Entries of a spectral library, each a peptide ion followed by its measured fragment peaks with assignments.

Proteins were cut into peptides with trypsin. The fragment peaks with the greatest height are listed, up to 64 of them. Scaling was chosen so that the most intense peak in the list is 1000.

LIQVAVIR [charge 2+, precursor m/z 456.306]
70.065;84
72.081;148 [immonium V]
74.060;72
84.044;114 [immonium Q-NH3]
84.081;50
86.096;1000 [immonium L/I]
87.055;23
101.071;168 [immonium Q]
102.055;33
110.071;50
120.081;104
129.102;48
130.086;26
136.076;23
143.118;20 [VA-CO internal]
147.113;43
162.091;10
171.113;20 [VA internal]
175.119;108 [y1]
182.129;20
183.113;39
183.149;24
185.165;10
199.180;469 [a2]
200.139;45 [QV-CO internal]
207.113;70
227.175;100 [b2]
228.133;33 [QV internal]
242.150;33 [IQ internal]
244.166;19
271.177;37 [y2-NH3]
288.202;82 [y2]
299.171;30 [QVA internal]
334.216;35
355.233;48 [b3]
387.270;57 [y3]
458.309;188 [y4]
557.377;193 [y5]
668.411;62 [y6-NH3]
685.435;299 [y6]
798.521;15 [y7]
Conf.: 99%

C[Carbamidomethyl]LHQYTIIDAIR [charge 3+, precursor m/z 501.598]
110.071;452 [immonium H]
115.086;54
120.081;396
127.087;67
129.102;528
130.086;243
133.043;67 [a1]
136.076;678 [immonium Y]
141.102;71
143.118;68
145.097;285
147.113;327
155.081;190
155.093;44
157.133;288
158.093;44 [y1-NH3]
169.097;82
173.092;250
173.128;1000
175.119;347 [y1]
183.112;47
183.149;271
185.129;196
185.165;47
187.144;57
201.123;235
221.103;436
226.119;57
229.119;56
233.128;292
240.134;49
244.166;377
251.149;50
258.144;76
261.123;393
266.125;44
267.116;70
276.155;63
342.207;53
359.240;354 [y3]
360.239;48
374.209;189
411.180;89 [b3]
418.238;46
428.288;89
464.205;53
474.268;594 [y4]
487.291;53
530.333;48
539.239;92 [b4]
541.370;231
558.325;49
587.350;538 [y5]
595.827;44
616.328;59
628.368;45
700.433;57 [y6]
704.430;212
785.342;208 [b6-H2O]
801.484;267 [y7]
803.344;83 [b6]
856.468;53
927.515;64
1060.565;53
Conf.: 99%